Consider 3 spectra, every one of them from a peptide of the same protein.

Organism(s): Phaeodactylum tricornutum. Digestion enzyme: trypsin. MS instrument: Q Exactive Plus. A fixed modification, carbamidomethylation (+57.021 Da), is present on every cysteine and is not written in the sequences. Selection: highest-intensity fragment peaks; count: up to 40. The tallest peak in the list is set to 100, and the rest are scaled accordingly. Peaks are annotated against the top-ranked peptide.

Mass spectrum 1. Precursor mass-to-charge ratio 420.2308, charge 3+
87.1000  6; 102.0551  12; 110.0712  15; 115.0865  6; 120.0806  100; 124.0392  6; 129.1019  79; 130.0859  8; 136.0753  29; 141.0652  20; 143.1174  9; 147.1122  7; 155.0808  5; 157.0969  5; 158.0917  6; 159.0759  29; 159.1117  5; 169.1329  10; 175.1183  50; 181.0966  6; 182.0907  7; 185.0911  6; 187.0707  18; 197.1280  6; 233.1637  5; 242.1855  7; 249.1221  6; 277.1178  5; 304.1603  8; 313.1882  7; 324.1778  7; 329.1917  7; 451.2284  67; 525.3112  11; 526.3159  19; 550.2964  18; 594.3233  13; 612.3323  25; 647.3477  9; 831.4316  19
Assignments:
Imm-E	102.0551
Imm-F	120.0806
internal-PS-CO	157.0969
y1-NH3	158.0917
a2	159.0759
internal-PV-CO	169.1329
y1	175.1183
internal-PS	185.0911
b2	187.0707
internal-PV	197.1280
internal-LK	242.1855
internal-FE-CO	249.1221
internal-FE	277.1178
y2	304.1603
internal-KPS	313.1882
y5++	324.1778
y3	451.2284
y4	550.2964
b6-H2O	594.3233
b6	612.3323
y5	647.3477
y7	831.4316
Top candidate: GELKPSPVFER
Match confidence: 99%

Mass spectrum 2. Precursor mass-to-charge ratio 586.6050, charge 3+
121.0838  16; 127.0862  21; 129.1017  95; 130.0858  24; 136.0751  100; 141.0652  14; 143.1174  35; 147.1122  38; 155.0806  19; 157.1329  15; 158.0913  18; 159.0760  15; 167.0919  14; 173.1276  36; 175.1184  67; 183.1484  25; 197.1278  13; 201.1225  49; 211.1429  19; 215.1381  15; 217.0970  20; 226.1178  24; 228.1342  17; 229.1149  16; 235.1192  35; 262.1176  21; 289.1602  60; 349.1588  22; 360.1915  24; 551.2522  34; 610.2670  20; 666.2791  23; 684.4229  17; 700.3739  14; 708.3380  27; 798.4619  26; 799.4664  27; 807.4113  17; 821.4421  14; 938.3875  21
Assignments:
y1-NH3	158.0913
y1	175.1184
b2	262.1176
y2	289.1602
internal-NPH	349.1588
y4	551.2522
b5	610.2670
y5	666.2791
y8	938.3875
Top candidate: FNPHNPLSNADFDNR
Match confidence: 99%

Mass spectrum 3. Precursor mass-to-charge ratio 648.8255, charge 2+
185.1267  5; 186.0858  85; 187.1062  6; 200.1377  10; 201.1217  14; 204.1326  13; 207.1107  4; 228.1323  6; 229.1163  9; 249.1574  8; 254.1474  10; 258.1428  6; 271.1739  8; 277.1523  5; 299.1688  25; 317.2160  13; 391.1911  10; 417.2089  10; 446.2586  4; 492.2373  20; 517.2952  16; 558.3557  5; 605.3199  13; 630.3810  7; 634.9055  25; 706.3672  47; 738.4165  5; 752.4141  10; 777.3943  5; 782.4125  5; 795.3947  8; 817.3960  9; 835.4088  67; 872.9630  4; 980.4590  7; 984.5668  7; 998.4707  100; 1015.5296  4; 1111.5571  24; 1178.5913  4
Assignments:
b2	186.0858
internal-NI-CO	200.1377
internal-NI	228.1323
internal-IY-CO	249.1574
a3	271.1739
internal-IY	277.1523
b3	299.1688
y3	391.1911
y4	492.2373
y5	605.3199
y6	706.3672
y7-H2O	817.3960
y7	835.4088
y8-H2O	980.4590
y8	998.4707
y9	1111.5571
Top candidate: ANIYETLTSER
Match confidence: 99%

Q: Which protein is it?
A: Uncharacterized protein (PTTT1_LOCUS54474, A0A8J9SI47).

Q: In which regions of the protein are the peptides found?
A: GELKPSPVFER (249-259), ANIYETLTSER (438-448), FNPHNPLSNADFDNR (464-478).

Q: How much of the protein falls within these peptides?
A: Residue count: 37 covered of 594 total (6%).